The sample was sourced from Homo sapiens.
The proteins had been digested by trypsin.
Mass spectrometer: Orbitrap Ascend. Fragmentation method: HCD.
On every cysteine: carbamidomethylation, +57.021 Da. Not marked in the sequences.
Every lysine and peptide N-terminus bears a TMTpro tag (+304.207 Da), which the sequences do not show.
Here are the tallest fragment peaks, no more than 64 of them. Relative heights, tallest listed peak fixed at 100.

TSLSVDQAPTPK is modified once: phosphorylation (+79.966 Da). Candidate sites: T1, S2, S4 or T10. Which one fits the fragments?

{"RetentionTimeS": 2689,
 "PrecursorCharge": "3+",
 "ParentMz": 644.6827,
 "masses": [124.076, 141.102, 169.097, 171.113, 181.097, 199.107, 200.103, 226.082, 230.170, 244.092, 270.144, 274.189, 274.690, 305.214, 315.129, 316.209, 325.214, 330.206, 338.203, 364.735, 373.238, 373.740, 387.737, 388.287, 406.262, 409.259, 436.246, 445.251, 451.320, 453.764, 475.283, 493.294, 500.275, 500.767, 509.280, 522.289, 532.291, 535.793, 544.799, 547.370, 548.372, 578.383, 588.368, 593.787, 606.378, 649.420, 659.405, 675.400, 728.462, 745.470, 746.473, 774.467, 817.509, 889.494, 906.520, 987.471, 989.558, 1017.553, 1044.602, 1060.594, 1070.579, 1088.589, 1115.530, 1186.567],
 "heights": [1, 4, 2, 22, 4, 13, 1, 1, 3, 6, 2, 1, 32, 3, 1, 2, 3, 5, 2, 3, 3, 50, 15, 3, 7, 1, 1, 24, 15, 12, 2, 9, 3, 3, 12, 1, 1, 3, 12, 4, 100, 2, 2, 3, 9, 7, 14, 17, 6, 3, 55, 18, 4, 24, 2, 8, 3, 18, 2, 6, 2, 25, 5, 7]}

b2 at 493.294 and b3 at 606.378 can be explained by S4 but not by S2. b1 at 406.262, b2 at 493.294 and b3 at 606.378: consistent with S4, not with T1. The evidence from y4^2+ at 373.740, y4 at 746.473 and b6 at 987.471 fits S4 and not T10. The peptide is TSLS[Phospho]VDQAPTPK; the site is S4.

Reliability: almost certain, 99%
Identified fragments:
internal AP-28: 141.102
internal AP: 169.097
internal PT-28: 171.113
internal PT-18: 181.097
internal PT: 199.107
internal QA: 200.103
internal DQ: 244.092
internal APT: 270.144
y2^2+: 274.690
tag ion: 305.214
internal DQA: 315.129
y3-18^2+: 316.209
y3^2+: 325.214
y4-18^2+: 364.735
y4^2+: 373.740
b1: 406.262
y5^2+: 409.259
y1: 451.320
b2-18: 475.283
b2: 493.294
y7-17^2+: 522.289
y2: 548.372
a3: 578.383
b3-18: 588.368
b3: 606.378
y3: 649.420
b4-98: 675.400
y4-18: 728.462
y4: 746.473
b5-98: 774.467
y5: 817.509
b6-98: 889.494
b6: 987.471
b7-98: 1017.553
y7: 1060.594
b8-98: 1088.589
b7: 1115.530
b8: 1186.567